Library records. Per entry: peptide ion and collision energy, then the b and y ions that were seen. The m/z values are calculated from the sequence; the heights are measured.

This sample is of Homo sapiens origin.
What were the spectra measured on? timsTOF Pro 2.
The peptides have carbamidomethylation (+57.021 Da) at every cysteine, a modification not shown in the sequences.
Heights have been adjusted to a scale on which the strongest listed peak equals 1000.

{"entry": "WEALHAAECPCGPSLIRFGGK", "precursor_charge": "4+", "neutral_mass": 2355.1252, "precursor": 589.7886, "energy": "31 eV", "masses": [316.129,387.166,454.717,487.793,516.303,534.732,564.325,583.258,596.319,637.309,644.845,677.409,708.346,724.860,779.383,783.827,789.382,824.900,840.369,860.419,877.525,908.426,928.948,974.578,985.490,1031.600,1048.496,1068.457,1191.630,1288.683,1448.714], "heights": [392,252,259,461,406,829,357,294,612,353,1000,364,234,234,227,287,266,290,238,353,322,444,423,444,269,276,308,119,203,322,217], "label": ["b2","b3","b8(2+)","y9(2+)","y10(2+)","b9(2+)","y5","b10(2+)","y11(2+)","b5","y12(2+)","y6","b6","y13(2+)","b7","b14(2+)","y14(2+)","y15(2+)","b15(2+)","y16(2+)","y8","b8","y17(2+)","y9","y18(2+)","y10","b18(2+)","b9","y11","y12","y13"]}

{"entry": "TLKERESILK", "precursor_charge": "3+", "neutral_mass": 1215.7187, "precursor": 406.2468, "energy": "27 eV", "masses": [260.197,314.692,373.281,422.730,437.753,460.313,472.277,479.272,501.801,558.343,628.378,745.457,757.420,844.452,874.499,957.536,1002.594], "heights": [334,414,361,351,391,292,179,454,1000,566,182,292,238,394,341,235,209], "label": ["y2","b5(2+)","y3","b7(2+)","y7(2+)","y4","b4","b8(2+)","y8(2+)","y9(2+)","b5","y6","b6","b7","y7","b8","y8"]}

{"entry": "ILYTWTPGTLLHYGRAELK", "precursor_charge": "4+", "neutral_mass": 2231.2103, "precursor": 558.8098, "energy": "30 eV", "masses": [260.197,390.239,460.277,487.264,616.378,650.872,673.399,679.383,727.909,778.413,778.433,836.462,871.473,921.997,922.496,973.521,1086.605,1199.690], "heights": [408,515,356,386,361,352,90,498,1000,236,583,614,382,498,674,202,506,275], "label": ["y2","b3","y4","y8(2+)","y5","y11(2+)","y6","y12(2+)","y13(2+)","b6","y14(2+)","y7","y15(2+)","y16(2+)","b16(2+)","y8","y9","y10"]}

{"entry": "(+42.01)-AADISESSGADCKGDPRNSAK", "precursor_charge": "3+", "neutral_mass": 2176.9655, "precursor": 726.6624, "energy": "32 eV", "masses": [300.119,336.693,413.203,500.235,566.780,629.278,659.812,672.379,688.323,716.310,731.839,775.355,839.876,844.427,883.392,939.934,972.522,997.448,1016.437,1032.966,1375.638,1506.601], "heights": [1000,338,191,249,377,249,416,158,457,427,291,682,307,274,886,778,100,222,216,127,186,266], "label": ["b3","y6(2+)","b4","b5","y10(2+)","b6","y12(2+)","y6","y13(2+)","b7","y14(2+)","y15(2+)","y16(2+)","y8","y17(2+)","y18(2+)","y9","y19(2+)","b20(2+)","y20(2+)","y13","b15"]}

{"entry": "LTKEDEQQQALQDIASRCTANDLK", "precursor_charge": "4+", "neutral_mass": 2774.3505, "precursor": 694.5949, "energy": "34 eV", "masses": [260.197,331.179,375.224,422.706,486.735,532.761,550.765,568.280,586.283,587.304,624.822,682.335,716.346,746.365,802.907,838.425,844.405,902.455,972.463,977.483,1171.559,1217.069,1284.643], "heights": [303,394,358,480,98,248,307,492,315,299,744,354,220,453,555,1000,476,465,295,228,370,217,193], "label": ["y2","y6(2+)","y3","b7(2+)","b8(2+)","y9(2+)","b9(2+)","y10(2+)","b10(2+)","b5","y11(2+)","y12(2+)","b6","y13(2+)","y14(2+)","y15(2+)","b7","y16(2+)","b8","y8","b10","y21(2+)","b11"]}

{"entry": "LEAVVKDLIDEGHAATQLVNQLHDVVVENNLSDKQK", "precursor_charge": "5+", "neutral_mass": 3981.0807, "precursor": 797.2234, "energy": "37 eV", "masses": [243.134,275.171,303.166,314.171,359.708,403.266,413.239,416.730,473.751,512.308,518.293,538.273,548.816,605.325,637.341,641.848,710.378,718.409,744.389,745.896,755.430,781.415,812.918,831.938,832.452,868.514,869.460,895.968,933.489,946.495,952.510,981.598,990.511,1002.044,1040.045,1059.066,1075.538,1096.587,1096.625,1123.095,1160.616,1174.606,1179.637,1211.140,1246.659,1248.166,1273.675,1282.177,1282.689,1350.707,1355.214,1372.743,1454.282,1490.785,1662.870], "heights": [201,79,98,238,205,149,179,303,235,219,180,151,253,1000,202,163,148,257,138,166,124,250,168,154,198,180,131,14,215,160,170,78,106,193,134,114,98,121,135,218,115,132,157,190,148,100,146,117,213,65,126,114,107,54,82], "label": ["b2","y2","y5(2+)","b3","y6(2+)","y3","b4","y7(2+)","y8(2+)","b5","y4","y9(2+)","b10(2+)","y5","y11(2+)","b12(2+)","b13(2+)","y6","y13(2+)","b14(2+)","b7","b15(2+)","y14(2+)","b16(2+)","y7","b8","y15(2+)","b17(2+)","y16(2+)","y8","b18(2+)","b9","y17(2+)","b19(2+)","y18(2+)","b20(2+)","y9","y19(2+)","b10","b21(2+)","y20(2+)","y10","b22(2+)","y21(2+)","y22(2+)","b23(2+)","y11","y23(2+)","b12","y24(2+)","b25(2+)","y12","b27(2+)","b14","b16"]}

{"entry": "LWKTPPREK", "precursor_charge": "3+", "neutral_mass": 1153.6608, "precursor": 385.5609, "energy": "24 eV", "masses": [313.685,313.687,428.256,428.266,440.264,521.296,529.309,529.313,626.362,626.366,727.410,855.505], "heights": [462,434,392,354,323,456,269,326,595,1000,184,301], "label": ["y5(2+)","b5(2+)","y7(2+)","b3","b7(2+)","y8(2+)","y4","b4","y5","b5","y6","y7"]}

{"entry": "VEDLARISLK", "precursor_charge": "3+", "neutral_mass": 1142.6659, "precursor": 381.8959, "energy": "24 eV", "masses": [260.197,347.229,458.285,522.806,616.414,687.451,800.535,884.484,915.562], "heights": [839,540,1000,978,577,701,66,518,409], "label": ["y2","y3","y8(2+)","y9(2+)","y5","y6","y7","b8","y8"]}

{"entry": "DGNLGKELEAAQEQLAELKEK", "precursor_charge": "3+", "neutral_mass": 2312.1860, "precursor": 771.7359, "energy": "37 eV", "masses": [276.155,287.099,400.183,404.250,478.738,479.782,514.256,517.334,544.303,549.775,585.299,643.851,646.377,678.326,714.342,717.414,742.355,798.897,827.426,830.498,864.954,898.937,929.002,956.468,957.513,958.557,1014.055,1027.505,1087.599,1098.543,1215.658,1226.601,1286.695,1355.644], "heights": [562,613,529,800,522,161,606,478,716,819,135,865,406,465,723,484,716,478,465,793,581,71,439,1000,839,65,536,445,310,465,703,562,445,123], "label": ["y2","b3","b4","y3","b9(2+)","y8(2+)","b10(2+)","y4","y9(2+)","b11(2+)","b6","y11(2+)","y5","b13(2+)","b7","y6","b14(2+)","b15(2+)","b8","y7","y15(2+)","b17(2+)","y16(2+)","b9","y17(2+)","y8","y18(2+)","b10","y9","b11","y10","b12","y11","b13"]}

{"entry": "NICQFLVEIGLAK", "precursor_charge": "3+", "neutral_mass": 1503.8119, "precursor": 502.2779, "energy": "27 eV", "masses": [388.165,388.255,501.340,516.224,630.382,639.350,663.292,729.451,776.376,842.535,875.444,989.603], "heights": [630,502,303,405,1000,424,836,510,335,307,323,300], "label": ["b3","y4","y5","b4","y6","y11(2+)","b5","y7","b6","y8","b7","y9"]}